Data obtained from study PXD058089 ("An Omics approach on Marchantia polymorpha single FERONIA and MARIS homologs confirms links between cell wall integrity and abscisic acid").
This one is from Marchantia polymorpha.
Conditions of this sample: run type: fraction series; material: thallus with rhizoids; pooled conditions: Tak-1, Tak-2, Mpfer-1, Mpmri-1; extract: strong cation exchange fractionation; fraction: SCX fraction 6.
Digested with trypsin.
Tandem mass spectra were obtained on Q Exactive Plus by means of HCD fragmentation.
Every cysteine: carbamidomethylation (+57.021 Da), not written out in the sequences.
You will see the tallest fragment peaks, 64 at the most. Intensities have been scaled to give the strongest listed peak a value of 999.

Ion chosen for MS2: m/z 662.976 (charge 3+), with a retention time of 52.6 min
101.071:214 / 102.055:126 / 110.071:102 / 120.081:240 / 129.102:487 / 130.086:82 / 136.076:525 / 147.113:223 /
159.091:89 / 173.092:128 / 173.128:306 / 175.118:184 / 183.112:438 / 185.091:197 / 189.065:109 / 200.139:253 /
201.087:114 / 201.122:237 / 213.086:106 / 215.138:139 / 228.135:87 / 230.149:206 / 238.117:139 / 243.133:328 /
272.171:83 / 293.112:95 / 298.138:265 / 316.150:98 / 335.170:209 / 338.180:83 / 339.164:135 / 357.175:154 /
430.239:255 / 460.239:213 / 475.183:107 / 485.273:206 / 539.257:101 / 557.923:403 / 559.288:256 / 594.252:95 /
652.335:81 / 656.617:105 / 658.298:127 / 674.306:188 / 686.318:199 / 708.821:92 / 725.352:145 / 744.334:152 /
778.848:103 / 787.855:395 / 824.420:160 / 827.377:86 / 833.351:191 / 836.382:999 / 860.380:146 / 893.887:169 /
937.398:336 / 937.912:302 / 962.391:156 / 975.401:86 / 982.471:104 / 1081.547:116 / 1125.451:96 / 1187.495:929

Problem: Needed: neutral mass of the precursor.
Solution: 1985.906 Da; that is (m/z − 1.00728) times 3.

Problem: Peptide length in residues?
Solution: Its length is 18 residues.

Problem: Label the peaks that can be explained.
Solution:
175.118,y1
272.171,y2
430.239,y4
559.288,y5
674.306,y6
860.380,y7
975.401,y8
1187.495,y10
594.252,y10++
658.298,y11++
708.821,y12++
744.334,y13++
787.855,y14++
836.382,y15++
557.923,y15+++
893.887,y16++
937.398,y17++
201.122,b2
316.150,b3
778.848,y14-H2O++
827.377,y15-H2O++
183.112,b2-H2O
298.138,b3-H2O
173.128,a2
173.092,int. AT
185.091,int. PS
213.086,int. DP
230.149,int. TK
357.175,int. PSAT
485.273,int. PSATK
102.055,immonium E
159.091,immonium W

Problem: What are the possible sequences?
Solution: ISDPSATKPDDWDESAPR, probability 99%